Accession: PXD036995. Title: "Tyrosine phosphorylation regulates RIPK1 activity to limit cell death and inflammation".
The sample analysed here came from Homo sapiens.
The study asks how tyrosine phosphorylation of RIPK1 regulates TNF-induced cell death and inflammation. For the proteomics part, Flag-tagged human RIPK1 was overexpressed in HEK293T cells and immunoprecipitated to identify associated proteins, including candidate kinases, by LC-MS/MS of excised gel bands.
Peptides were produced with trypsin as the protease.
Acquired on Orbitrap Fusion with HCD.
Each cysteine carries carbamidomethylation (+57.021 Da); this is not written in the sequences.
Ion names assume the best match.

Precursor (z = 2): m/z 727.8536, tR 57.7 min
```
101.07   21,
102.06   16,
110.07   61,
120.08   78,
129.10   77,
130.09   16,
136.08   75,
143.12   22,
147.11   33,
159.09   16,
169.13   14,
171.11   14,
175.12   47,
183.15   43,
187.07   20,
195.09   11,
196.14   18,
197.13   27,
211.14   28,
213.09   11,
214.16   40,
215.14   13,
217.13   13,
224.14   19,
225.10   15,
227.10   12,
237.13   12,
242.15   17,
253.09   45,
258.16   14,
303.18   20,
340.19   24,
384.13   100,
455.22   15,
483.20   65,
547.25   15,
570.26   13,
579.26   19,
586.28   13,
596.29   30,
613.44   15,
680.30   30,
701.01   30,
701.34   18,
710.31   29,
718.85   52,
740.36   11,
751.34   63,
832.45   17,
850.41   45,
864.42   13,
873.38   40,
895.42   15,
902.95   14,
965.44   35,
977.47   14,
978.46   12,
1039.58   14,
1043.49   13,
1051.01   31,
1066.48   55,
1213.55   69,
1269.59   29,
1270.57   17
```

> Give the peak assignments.
175.12	y_1
579.26	y_5
680.30	y_6
751.34	y_7
850.41	y_8
965.44	y_9
1066.48	y_10
1213.55	y_11
242.15	b_2
224.14	b_2-H2O
101.07	a_1
214.16	a_2
718.85	precursor-H2O++
102.06	Imm-E
120.08	Imm-F

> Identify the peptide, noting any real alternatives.
QLFTDVATGEMSR
Probability: 99%

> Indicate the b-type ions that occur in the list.
b2.

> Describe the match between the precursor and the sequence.
From the calculated m/z, 727.8508, an error of +3.8 ppm follows.

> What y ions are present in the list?
y1, y5, y6, y7, y8, y9, y10 and y11.